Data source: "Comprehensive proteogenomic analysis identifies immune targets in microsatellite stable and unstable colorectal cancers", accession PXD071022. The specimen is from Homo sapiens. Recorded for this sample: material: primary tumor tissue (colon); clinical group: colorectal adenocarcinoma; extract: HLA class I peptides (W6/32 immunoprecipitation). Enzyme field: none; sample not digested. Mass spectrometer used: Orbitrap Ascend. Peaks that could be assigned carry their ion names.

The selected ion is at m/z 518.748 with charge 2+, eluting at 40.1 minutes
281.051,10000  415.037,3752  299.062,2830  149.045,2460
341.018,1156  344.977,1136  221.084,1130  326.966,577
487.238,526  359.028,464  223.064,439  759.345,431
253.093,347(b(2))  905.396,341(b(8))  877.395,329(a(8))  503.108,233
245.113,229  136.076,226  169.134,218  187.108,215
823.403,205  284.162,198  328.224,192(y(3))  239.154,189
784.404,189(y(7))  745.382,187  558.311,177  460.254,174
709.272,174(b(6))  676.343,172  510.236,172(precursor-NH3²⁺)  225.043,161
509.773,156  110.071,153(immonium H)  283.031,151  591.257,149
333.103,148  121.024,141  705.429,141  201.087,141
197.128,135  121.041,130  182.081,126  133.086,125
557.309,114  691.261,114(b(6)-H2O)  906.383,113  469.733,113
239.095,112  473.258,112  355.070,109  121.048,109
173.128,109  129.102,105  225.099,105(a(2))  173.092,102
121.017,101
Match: DHMTSHPVL 0.90
PTMs: none; Intensity explained: 7%; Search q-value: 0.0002; Species: Homo sapiens; Neutral mass: 1035.481 Da; Order not shown by the fragments: D1-H2, M3-H6, P7-V8